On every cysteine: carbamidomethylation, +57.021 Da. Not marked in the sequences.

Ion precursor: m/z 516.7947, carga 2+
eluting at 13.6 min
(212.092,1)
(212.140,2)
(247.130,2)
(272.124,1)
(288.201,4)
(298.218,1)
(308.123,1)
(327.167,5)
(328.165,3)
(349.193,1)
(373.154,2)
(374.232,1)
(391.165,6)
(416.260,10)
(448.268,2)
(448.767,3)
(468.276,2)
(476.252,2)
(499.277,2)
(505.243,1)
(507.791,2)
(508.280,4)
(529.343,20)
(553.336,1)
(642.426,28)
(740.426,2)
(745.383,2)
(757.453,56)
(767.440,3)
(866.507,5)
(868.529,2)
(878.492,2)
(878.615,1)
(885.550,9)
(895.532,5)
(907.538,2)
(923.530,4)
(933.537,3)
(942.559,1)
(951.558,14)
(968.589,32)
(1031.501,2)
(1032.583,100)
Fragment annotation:
1032.583 parent
757.453 y6
642.426 y5
529.343 y4
416.260 y3
885.550 y7
391.165 b3
327.167 b3-CH4SO
508.280 parent-NH3++
288.201 y2
745.383 b6
868.529 y7-NH3
373.154 b3-H2O
507.791 parent-H2O++
212.140 b2-CH4SO
740.426 y6-NH3
Top hit: M[Oxidation]KDILQLR - confident
Modified residues: oxidation on M1; Molecular formula: C44H81N13O13S; Calculated mass: 1031.5798 Da; Protein match: TPR repeat-containing protein (Amuc_1776, B2UMN8); Position in protein: 517-524

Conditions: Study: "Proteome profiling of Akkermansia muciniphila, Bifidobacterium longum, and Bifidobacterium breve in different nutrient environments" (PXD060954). The sample under study is from Akkermansia muciniphila ATCC BAA-835. The enzyme used for digestion was trypsin. The instrument in this experiment was timsTOF Pro.